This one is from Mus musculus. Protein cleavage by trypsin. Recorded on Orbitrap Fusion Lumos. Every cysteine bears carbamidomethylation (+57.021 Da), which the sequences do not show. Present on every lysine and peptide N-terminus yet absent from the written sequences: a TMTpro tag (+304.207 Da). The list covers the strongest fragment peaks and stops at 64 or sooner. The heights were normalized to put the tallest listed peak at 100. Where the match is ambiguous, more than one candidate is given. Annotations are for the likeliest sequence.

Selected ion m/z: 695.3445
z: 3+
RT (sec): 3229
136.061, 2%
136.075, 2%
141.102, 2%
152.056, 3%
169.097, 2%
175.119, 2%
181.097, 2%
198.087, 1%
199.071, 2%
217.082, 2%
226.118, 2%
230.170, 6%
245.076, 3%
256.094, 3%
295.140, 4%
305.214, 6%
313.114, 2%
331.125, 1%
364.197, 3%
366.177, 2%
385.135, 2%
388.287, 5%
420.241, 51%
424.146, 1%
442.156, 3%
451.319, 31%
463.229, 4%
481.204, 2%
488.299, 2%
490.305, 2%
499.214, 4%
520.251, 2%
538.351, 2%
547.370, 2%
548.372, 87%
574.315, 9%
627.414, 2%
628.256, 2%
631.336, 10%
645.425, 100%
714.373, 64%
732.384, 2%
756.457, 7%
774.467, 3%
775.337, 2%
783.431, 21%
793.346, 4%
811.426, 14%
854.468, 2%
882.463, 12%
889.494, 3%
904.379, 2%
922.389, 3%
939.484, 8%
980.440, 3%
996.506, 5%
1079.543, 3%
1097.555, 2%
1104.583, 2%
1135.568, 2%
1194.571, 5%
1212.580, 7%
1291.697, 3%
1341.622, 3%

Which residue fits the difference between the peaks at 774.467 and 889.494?
gap=115.027; residue=aspartate (D); residue mass=115.027

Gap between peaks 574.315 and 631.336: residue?
The step is 57.021; glycine (G) has residue mass 57.021 and matches it.

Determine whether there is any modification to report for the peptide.
Yes, the peptide has phosphorylation on T5.

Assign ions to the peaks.
int(PA-CO) (141.10), int(PA) (169.10), int(TD-H2O) (199.07), int(TD) (217.08), int(PAG) (226.12), int(DE) (245.08), intact tag (305.21), int(GGTD) (331.13), b1 (420.24), y1 (451.32), int(PAGGTD) (499.21), y2 (548.37), b3 (574.32), y3-H2O (627.41), b4 (631.34), y3 (645.43), b5-H3PO4 (714.37), y4-H2O (756.46), y4 (774.47), b6-H3PO4 (811.43), b7-H3PO4 (882.46), y5 (889.49), b8-H3PO4 (939.48), b7 (980.44), b9-H3PO4 (996.51), b10-H3PO4 (1097.56), y8 (1104.58), b11-H3PO4 (1212.58), b12-H3PO4 (1341.62)

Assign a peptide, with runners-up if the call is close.
1. DPGGT(ph)PAGGTDEPPK, secure

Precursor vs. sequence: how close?
The computed m/z is 695.3446; the error is therefore -0.2 ppm.

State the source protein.
B-cell CLL/lymphoma 7 protein family member C (Bcl7c, O08664), residues 148 to 162.

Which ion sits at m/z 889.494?
The signal at m/z 889.494 is annotated y5: the last 5 residues (DEPPK), charge 1+.